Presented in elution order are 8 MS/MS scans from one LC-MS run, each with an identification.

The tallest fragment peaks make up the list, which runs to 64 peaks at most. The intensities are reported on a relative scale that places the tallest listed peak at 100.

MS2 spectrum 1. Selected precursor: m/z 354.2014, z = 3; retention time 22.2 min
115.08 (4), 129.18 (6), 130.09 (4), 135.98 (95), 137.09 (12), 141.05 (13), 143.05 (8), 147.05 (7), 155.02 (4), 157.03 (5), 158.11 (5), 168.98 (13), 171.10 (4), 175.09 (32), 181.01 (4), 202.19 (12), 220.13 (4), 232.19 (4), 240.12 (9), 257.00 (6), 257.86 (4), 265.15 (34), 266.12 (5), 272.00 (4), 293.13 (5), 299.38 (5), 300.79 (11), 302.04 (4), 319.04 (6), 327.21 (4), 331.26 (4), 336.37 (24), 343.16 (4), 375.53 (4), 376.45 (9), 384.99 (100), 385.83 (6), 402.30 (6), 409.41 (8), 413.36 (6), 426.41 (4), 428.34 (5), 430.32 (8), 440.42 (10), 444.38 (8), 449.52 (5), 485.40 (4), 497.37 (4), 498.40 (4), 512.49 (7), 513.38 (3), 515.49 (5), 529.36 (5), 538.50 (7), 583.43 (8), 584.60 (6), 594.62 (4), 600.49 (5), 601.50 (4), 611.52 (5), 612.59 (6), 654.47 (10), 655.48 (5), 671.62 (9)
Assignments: 175.09 [y1 +R]; 331.26 [y2 +R]; 430.32 [y3 +V]; 529.36 [y4 +V]; 600.49 [y5 +A]; 300.79 [y5^2]; 671.62 [y6 +A]; 336.37 [y6^2]; 384.99 [y7^2 +P]; 293.13 [b2 +YE]; 583.43 [y5-NH3]; 654.47 [y6-NH3]; 440.42 [y8-H2O^2]; 265.15 [a2 or y4^2]; 135.98 [imm(Y)]; 655.48 [y6-NH3 M+1]
Matches: {"YEPAAVVRR": "99%"}
Measured neutral mass: 1059.582 Da
Order not shown by the fragments: Y1-E2

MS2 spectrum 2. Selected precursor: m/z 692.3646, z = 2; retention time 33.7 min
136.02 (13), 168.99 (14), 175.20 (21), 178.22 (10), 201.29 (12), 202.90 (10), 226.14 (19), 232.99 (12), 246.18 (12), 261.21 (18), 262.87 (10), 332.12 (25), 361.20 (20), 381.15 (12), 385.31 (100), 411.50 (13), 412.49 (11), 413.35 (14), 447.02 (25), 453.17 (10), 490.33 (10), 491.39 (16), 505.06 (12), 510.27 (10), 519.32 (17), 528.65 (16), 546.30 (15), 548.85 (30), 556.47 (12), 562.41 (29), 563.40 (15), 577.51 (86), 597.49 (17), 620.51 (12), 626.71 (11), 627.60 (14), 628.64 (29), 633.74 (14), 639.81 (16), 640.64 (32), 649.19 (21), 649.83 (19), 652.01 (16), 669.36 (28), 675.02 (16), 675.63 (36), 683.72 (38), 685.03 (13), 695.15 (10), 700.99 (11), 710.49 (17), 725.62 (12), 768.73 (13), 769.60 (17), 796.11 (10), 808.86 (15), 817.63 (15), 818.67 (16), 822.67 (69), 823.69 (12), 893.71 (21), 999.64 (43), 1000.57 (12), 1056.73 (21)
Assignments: 175.20 [y1 +R]; 385.31 [y3 +PI]; 597.49 [y5 +PD]; 725.62 [y6 +K]; 822.67 [y7 +P]; 893.71 [y8 +A]; 1056.73 [y9 +Y]; 577.51 [y10^2 +P]; 491.39 [b4]; 562.41 [b5 +A]; 999.64 [b9]; 548.85 [b10^2 +P]; 769.60 [b7-H2O]; 683.72 [precursor-H2O^2]; 563.40 [b5 M+1]; 823.69 [y7 M+1]; 1000.57 [b9 M+1]
Matches: {"ETPYAPKPDPIR": "99%"}
Measured neutral mass: 1382.715 Da
Order not shown by the fragments: E1-T2, P8-D9

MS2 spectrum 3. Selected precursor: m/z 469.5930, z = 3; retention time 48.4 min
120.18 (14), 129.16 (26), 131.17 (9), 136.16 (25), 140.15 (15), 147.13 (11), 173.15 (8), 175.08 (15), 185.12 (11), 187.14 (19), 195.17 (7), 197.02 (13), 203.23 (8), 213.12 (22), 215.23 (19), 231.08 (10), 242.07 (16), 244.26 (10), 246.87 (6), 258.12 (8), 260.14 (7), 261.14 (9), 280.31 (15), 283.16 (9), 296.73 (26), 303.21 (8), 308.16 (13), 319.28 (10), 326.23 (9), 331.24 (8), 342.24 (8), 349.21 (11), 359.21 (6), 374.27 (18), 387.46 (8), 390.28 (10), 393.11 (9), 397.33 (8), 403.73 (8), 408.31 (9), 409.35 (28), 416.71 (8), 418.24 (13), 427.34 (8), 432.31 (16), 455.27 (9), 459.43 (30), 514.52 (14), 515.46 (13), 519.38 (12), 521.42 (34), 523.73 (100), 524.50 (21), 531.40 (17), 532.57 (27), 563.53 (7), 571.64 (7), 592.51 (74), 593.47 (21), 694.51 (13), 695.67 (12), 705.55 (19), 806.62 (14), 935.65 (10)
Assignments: 175.08 [y1 +R]; 303.21 [y2 +K]; 374.27 [y3 +A]; 521.42 [y4 +F]; 592.51 [y5 +A]; 705.55 [y6 +I]; 806.62 [y7 +T]; 403.73 [y7^2]; 935.65 [y8 +E]; 532.57 [y9^2 +Q]; 231.08 [b2 +ET]; 408.31 [b7^2]; 459.43 [y8-H2O^2]; 213.12 [b2-H2O]; 326.23 [b3-H2O]; 455.27 [b4-NH3]; 203.23 [a2]; 523.73 [y9-H2O^2 or y9-NH3^2]; 120.18 [imm(F)]; 593.47 [y5 M+1]
Matches: {"ETIQETIAFAKR": "99%"}
Measured neutral mass: 1405.757 Da
Order not shown by the fragments: E1-T2

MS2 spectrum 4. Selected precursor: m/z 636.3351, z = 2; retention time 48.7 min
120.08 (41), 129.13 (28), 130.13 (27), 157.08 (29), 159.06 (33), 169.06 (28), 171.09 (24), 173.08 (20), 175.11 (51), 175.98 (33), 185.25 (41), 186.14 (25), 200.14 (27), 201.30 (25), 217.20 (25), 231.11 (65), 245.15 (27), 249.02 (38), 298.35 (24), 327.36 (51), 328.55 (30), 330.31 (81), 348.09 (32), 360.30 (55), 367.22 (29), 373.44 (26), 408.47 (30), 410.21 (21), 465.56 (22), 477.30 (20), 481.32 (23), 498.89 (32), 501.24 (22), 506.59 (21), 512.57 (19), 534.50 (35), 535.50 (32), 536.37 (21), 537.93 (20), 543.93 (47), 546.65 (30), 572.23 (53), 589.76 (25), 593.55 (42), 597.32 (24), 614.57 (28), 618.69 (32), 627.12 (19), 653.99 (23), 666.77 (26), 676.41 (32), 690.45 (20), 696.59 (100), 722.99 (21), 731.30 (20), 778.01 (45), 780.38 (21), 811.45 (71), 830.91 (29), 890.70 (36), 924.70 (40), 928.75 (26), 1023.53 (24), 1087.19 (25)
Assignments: 696.59 [y6]; 811.45 [y7 +D]; 924.70 [y8 +I]; 1023.53 [y9 +V]; 512.57 [y9^2]; 249.02 [b2 +FT]; 348.09 [b3 +V]; 129.13 [y1-H2O]; 367.22 [y3-H2O]; 231.11 [b2-H2O]; 330.31 [b3-H2O]
Matches: {"FTVIDPVDTHK": "90%"}
Measured neutral mass: 1270.656 Da
Order not shown by the fragments: F1-T2, P6-K11

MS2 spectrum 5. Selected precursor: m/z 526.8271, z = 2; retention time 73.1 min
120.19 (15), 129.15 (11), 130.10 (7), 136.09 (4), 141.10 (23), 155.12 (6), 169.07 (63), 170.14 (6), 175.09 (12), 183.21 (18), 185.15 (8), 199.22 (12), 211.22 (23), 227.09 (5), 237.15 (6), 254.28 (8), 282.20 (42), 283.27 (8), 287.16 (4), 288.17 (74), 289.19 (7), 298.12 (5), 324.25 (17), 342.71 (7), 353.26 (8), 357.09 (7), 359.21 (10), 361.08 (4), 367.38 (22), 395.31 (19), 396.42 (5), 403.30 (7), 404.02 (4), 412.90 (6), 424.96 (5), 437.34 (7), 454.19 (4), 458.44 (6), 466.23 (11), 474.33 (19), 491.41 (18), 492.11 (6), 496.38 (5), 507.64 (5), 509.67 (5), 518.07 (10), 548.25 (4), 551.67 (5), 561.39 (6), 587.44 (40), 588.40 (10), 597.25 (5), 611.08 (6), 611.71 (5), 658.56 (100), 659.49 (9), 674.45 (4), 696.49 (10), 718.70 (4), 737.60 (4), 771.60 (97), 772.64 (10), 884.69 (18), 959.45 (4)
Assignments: 175.09 [y1 +R]; 288.17 [y2 +L]; 403.30 [y3 +D]; 474.33 [y4 +A]; 587.44 [y5 +L]; 658.56 [y6 +A]; 771.60 [y7 +I]; 884.69 [y8 +I]; 491.41 [y9^2 +P]; 169.07 [b2 +AP]; 282.20 [b3 +I]; 395.31 [b4 +I]; 466.23 [b5 +A]; 561.39 [b6-H2O]; 141.10 [a2]; 254.28 [a3]; 367.38 [a4]; 518.07 [precursor-H2O^2]; 396.42 [b4 M+1]; 588.40 [y5 M+1]; 659.49 [y6 M+1]; 772.64 [y7 M+1]
Matches: {"APIIALADLR": "99%"}
Measured neutral mass: 1051.640 Da
Order not shown by the fragments: none

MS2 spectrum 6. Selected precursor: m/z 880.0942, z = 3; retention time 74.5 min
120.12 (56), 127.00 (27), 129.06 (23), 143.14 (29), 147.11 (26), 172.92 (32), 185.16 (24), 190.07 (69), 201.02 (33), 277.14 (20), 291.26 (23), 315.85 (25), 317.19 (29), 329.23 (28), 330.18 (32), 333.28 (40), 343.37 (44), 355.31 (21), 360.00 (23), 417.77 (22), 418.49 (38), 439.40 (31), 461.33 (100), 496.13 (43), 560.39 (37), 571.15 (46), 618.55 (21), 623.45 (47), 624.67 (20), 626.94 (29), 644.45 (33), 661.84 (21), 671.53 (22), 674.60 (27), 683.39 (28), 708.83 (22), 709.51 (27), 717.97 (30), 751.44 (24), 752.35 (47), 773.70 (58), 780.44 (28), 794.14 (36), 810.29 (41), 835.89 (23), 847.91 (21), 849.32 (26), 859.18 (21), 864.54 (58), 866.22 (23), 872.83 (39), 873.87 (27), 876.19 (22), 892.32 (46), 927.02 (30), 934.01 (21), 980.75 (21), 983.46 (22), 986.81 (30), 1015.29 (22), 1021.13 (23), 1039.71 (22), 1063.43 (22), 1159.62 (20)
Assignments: 333.28 [y3 +GTR]; 461.33 [y4 +Q]; 560.39 [y5 +V]; 674.60 [y6 +N]; 773.70 [y7 +V]; 872.83 [y8 +V]; 986.81 [y9 +N]; 185.16 [b2 +AI]; 1039.71 [y10-H2O]; 983.46 [b17^2 or y18-H2O^2]; 120.12 [imm(F)]; 873.87 [y8 M+1]
Matches: {"AIEWREDSMSTQFANVVNVQGTR": "90%"}
Measured neutral mass: 2637.261 Da
Order not shown by the fragments: A1-I2, E3-A14, G21-R23

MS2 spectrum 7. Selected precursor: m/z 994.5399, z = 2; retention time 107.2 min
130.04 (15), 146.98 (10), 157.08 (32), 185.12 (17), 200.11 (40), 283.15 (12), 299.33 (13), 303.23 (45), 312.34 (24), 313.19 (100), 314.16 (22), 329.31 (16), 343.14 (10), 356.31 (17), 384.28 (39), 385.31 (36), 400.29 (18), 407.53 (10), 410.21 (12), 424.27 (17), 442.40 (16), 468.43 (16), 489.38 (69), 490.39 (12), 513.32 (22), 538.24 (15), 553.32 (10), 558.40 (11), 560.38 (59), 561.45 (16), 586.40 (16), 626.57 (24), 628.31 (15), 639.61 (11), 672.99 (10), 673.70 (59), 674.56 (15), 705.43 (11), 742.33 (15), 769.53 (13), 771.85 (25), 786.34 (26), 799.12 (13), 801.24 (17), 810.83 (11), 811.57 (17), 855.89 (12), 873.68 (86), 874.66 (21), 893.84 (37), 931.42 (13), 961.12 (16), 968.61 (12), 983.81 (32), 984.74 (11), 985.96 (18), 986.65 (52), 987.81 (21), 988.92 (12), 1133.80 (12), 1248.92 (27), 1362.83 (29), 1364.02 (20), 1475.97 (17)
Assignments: 303.23 [y3 +GVK]; 489.38 [y5 +GE]; 560.38 [y6 +A]; 873.68 [y9 +SIL]; 986.65 [y10 +I]; 1133.80 [y11 +F]; 1362.83 [y13 +DN]; 1475.97 [y14 +L]; 185.12 [b2 +LA]; 313.19 [b3 +Q]; 384.28 [b4 +A]; 513.32 [b5 +E]; 769.53 [y8-NH3]; 968.61 [y10-H2O]; 157.08 [a2]; 356.31 [a4]; 490.39 [y5 M+1]; 561.45 [y6 M+1]; 874.66 [y9 M+1]; 987.81 [y10 M+1]; 1364.02 [y13 M+1]
Matches: {"LAQAELDNFISILAGEGVK": "99%"}
Measured neutral mass: 1987.065 Da
Order not shown by the fragments: L1-A2, D7-N8, S11-L13, G15-E16, G17-K19

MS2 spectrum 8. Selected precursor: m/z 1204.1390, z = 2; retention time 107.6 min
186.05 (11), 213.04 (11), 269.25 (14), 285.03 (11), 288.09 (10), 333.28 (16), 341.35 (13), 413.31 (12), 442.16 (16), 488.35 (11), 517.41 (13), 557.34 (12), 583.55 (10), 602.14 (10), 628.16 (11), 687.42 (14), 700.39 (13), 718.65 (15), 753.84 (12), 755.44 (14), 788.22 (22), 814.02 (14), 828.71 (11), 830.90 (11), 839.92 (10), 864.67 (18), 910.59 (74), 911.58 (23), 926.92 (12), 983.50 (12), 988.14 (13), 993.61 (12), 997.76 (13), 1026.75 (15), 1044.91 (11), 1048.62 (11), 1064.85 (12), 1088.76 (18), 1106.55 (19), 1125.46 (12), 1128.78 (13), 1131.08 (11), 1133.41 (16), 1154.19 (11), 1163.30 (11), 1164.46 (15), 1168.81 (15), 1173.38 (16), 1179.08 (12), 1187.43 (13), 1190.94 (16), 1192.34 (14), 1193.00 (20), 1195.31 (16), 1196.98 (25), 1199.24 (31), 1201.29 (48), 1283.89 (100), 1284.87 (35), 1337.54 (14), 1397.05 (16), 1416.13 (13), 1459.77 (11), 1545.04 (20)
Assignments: 333.28 [y3 +TGR]; 517.41 [y5 +AL]; 910.59 [y9]; 1283.89 [y12 +PFE]; 1397.05 [y13 +L]; 864.67 [b9]; 1168.81 [y11-H2O]; 993.61 [b10-H2O]; 1195.31 [precursor-H2O^2]; 911.58 [y9 M+1]; 1284.87 [y12 M+1]
Matches: {"VGTGSTFTLFLPFEPPAQALTGR": "90%"}
Measured neutral mass: 2406.263 Da
Order not shown by the fragments: V1-L9, P12-E14, P15-Q18, A19-L20, T21-R23

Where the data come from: The sample originates from Methylorubrum extorquens PA1. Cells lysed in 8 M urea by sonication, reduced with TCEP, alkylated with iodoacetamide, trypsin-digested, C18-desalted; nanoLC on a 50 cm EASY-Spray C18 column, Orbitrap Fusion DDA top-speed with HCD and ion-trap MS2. Recorded for this sample: strain: PA1; material: bacterial cells. Protein cleavage by trypsin. Spectra from Orbitrap Fusion, fragmentation method HCD. Low-resolution MS/MS; allow 0.5 m/z on fragment masses.